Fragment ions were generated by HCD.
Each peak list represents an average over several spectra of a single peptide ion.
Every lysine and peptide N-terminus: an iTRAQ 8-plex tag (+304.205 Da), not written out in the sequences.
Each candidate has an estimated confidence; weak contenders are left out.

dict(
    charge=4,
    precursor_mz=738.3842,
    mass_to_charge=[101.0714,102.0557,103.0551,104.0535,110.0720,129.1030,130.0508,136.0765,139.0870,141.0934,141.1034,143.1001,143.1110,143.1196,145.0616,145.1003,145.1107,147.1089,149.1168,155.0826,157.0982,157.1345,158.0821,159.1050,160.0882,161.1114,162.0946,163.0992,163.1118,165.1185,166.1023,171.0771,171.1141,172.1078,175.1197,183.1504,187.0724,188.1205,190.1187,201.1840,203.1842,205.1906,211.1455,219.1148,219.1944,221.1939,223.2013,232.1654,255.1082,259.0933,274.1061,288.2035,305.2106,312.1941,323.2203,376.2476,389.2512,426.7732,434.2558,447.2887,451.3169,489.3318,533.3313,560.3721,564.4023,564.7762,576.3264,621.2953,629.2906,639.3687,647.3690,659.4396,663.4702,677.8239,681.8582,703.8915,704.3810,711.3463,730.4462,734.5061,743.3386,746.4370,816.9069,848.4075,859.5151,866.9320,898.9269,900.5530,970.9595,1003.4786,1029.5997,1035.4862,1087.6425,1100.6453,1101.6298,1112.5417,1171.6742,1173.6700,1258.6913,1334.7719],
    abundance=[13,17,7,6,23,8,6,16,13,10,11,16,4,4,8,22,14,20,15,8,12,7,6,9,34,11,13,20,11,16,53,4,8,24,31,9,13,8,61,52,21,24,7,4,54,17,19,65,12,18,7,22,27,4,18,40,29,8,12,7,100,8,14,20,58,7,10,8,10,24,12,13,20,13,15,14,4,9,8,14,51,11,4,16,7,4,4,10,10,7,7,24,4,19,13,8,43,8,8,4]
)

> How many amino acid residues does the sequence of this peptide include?
The peptide is 20 residues long.

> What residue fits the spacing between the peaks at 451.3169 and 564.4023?
Gap of 113.0854 observed, consistent with residue mass 113.0841 for leucine or isoleucine (L/I).

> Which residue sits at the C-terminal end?
K (lysine).

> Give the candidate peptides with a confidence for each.
EM[Oxidation]FREDEPMPLTSGEFAVLK, 0.90 / EMFREDEPM[Oxidation]PLTSGEFAVLK, 0.10
The doubt is over which residue is modified.

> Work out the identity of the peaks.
{"451.3169": "y1", "564.4023": "y2", "663.4702": "y3", "734.5061": "y4", "434.2558": "b1", "564.7762": "b6++", "629.2906": "b7++", "677.8239": "b8++", "743.3386": "b9++", "848.4075": "b11++", "898.9269": "b12++", "970.9595": "b14++", "1035.4862": "b15++", "274.1061": "SGE internal", "312.1941": "PLT internal", "102.0557": "immonium E", "104.0535": "immonium M", "305.2106": "cleaved tag"}

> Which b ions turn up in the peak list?
b1, b6, b7, b8, b9, b11, b12, b14 and b15.

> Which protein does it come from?
DNA-binding dual transcriptional regulator OmpR (ompR, P0AA16), residues 151 to 170.